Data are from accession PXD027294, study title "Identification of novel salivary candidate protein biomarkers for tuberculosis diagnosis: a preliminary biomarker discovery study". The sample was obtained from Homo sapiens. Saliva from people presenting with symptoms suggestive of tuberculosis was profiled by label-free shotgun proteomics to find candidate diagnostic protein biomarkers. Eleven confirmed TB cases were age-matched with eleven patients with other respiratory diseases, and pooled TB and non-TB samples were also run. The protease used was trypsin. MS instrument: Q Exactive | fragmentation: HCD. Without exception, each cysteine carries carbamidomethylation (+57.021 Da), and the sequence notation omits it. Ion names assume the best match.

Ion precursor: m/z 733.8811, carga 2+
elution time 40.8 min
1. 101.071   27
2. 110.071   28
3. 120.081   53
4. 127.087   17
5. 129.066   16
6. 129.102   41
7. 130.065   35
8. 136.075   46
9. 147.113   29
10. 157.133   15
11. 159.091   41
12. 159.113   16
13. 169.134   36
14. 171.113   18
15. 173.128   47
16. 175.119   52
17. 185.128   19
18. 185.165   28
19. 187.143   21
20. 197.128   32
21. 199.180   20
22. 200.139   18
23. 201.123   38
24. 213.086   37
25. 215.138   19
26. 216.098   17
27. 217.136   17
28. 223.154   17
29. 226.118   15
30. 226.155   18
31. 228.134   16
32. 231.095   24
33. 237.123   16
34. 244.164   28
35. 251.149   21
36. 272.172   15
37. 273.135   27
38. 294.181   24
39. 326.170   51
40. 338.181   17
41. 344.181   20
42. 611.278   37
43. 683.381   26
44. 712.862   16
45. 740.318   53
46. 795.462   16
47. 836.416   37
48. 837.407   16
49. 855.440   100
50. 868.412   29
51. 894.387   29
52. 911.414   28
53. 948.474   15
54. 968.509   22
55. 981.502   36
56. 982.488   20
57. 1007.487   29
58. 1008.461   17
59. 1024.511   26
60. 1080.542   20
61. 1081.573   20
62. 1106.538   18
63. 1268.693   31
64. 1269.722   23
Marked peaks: y1+ +R = 175.119 | y2+ +Y = 338.181 | y5+ +GSE = 611.278 | y6+ +E = 740.318 | y7+ +K[Carbamyl] = 911.414 | y8+ +L = 1024.511 | b2+ +ET = 231.095 | b3+ +I = 344.181 | y7-NH3+ = 894.387 | y8-NH3+ = 1007.487 | y9-NH3+ = 1106.538 | b2-H2O+ = 213.086 | b3-H2O+ = 326.170 | imm. Y = 136.075
Proposed sequence: ETIVLK[Carbamyl]EGSEYR
Confidence: 90%
Modifications: carbamylation on K6
Molecular formula: C63H103N17O23
Calculated monoisotopic mass: 1465.7413 Da
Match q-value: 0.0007
Protein: Rho GDP-dissociation inhibitor 2 (ARHGDIB, P52566)
Position in protein: 97-108
Residues whose order the peaks leave open: E1-T2, G8-E10